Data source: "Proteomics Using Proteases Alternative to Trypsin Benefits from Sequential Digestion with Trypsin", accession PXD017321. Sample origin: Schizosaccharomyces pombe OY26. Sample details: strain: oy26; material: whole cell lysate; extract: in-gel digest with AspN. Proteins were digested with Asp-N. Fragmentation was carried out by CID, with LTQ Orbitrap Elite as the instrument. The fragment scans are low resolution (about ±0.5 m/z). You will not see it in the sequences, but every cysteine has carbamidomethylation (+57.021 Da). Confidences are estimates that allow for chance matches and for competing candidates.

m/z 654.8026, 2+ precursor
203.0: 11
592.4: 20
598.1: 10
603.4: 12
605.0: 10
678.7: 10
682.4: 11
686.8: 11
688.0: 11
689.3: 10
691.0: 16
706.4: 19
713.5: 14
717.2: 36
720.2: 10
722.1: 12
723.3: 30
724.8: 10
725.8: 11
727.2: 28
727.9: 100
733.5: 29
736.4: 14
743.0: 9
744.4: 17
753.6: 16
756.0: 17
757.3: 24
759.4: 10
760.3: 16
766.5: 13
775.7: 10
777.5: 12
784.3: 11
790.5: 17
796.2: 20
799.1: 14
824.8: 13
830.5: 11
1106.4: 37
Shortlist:
- DSYLLNAEAEPS, 98%
Calculated mass: 1307.5881 Da
Mass error: +1.9 ppm
Share of listed intensity explained: 27%
Backbone bonds with an ion: 5 of 11
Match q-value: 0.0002
From protein: Uncharacterized ABC transporter ATP-binding protein C16H5.08c (SPBC16H5.08c, O42943)
Position in protein: 133-144
Organism: Schizosaccharomyces pombe
Observed mass: 1307.591 Da
Order taken from the database: D1-S2, Y3-L4, E8-S12
Peak labels: 603.4 (y6) | 717.2 (y7) | 830.5 (y8) | 1106.4 (y10) | 592.4 (b5) | 706.4 (b6) | 777.5 (b7) | 689.3 (b6-NH3) | 759.4 (b7-H2O) | 760.3 (b7-NH3) | 203.0 (y2 or b2)